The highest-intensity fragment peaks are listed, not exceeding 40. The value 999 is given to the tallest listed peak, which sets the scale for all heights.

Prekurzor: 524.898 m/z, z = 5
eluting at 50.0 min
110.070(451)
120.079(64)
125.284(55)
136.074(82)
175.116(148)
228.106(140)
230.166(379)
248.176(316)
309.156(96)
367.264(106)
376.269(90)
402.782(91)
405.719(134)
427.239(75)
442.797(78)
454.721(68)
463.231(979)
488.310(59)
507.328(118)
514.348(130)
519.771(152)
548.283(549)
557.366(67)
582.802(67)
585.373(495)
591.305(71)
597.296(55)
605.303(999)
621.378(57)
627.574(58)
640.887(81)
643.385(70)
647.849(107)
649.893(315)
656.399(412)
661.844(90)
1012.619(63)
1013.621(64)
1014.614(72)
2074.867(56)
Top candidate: [TMT6plex]-RSHAEDLGNLEGVK[TMT6plex]PAVLTR - 0.99
Molecular formula: C108[13C]8H196N32[15N]2O34
Share of listed intensity explained: 76%
Cleavages seen: 11 of 19
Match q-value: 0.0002
Protein: Band 3 anion transport protein (Slc4a1, P04919)
Residues: 175-194
Neutral mass: 2619.454 Da
Order taken from the database: R1-E5, G12-V13, P15-A16, V17-T19
What each peak is:
110.070(451) <immonium H>
120.079(64) <?>
125.284(55) <?>
136.074(82) <?>
175.116(148) <y1>
228.106(140) <?>
230.166(379) <cleaved tag>
248.176(316) <?>
309.156(96) <b6^3>
367.264(106) <?>
376.269(90) <?>
402.782(91) <?>
405.719(134) <b5^2>
427.239(75) <?>
442.797(78) <?>
454.721(68) <b6-NH3^2>
463.231(979) <b6^2>
488.310(59) <y4>
507.328(118) <y7^2>
514.348(130) <int GVK[TMT6plex]>
519.771(152) <b7^2>
548.283(549) <b8^2>
557.366(67) <?>
582.802(67) <?>
585.373(495) <y9^2>
591.305(71) <?>
597.296(55) <?>
605.303(999) <b9^2>
621.378(57) <?>
627.574(58) <?>
640.887(81) <y10-H2O^2>
643.385(70) <int EGVK[TMT6plex]>
647.849(107) <?>
649.893(315) <y10^2>
656.399(412) <y6>
661.844(90) <b10^2>
1012.619(63) <?>
1013.621(64) <?>
1014.614(72) <?>
2074.867(56) <?>

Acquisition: Material from Mus musculus was analysed. The sample: run type: fraction series; material: striatum; mixed conditions: vehicle + L-dopa and sitagliptin + L-dopa; fraction: fraction 05. Enzyme used for proteolysis: trypsin. The spectra come from Orbitrap Exploris 240, and fragmentation was by HCD.